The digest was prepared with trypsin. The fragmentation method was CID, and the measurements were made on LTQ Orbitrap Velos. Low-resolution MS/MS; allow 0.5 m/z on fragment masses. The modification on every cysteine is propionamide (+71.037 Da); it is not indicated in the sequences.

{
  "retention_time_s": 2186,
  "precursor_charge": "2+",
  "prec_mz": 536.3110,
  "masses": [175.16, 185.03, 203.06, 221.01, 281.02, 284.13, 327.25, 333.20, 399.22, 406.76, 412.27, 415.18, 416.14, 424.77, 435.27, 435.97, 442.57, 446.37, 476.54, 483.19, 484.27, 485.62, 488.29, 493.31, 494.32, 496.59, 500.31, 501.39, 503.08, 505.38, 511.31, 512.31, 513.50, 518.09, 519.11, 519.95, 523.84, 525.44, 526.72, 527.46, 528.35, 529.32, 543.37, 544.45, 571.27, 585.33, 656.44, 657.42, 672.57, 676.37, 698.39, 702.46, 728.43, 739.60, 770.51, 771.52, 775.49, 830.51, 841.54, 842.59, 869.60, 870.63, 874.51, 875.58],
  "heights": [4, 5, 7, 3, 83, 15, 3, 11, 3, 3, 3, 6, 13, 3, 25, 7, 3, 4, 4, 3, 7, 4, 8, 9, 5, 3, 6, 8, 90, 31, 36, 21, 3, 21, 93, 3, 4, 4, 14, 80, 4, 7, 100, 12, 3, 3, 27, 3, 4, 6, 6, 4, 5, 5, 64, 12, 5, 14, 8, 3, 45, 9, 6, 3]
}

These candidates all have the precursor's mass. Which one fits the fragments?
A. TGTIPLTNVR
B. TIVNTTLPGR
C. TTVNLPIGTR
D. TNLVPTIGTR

Answer: C, TTVNLPIGTR.

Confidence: almost certain
Annotation: 333.20 is y3 +GTR, 446.37 is y4 +I, 543.37 is y5 +P, 656.44 is y6 +L, 770.51 is y7 +N, 869.60 is y8 +V, 435.27 is y8²⁺, 203.06 is b2 +TT, 416.14 is b4 +VN, 529.32 is b5 +L, 739.60 is b7 +PI, 525.44 is y5-H2O, 185.03 is b2-H2O, 284.13 is b3-H2O, 399.22 is b4-NH3, 511.31 is b5-H2O, 527.46 is parent-H2O²⁺, 544.45 is y5 M+1, 657.42 is y6 M+1, 771.52 is y7 M+1, 870.63 is y8 M+1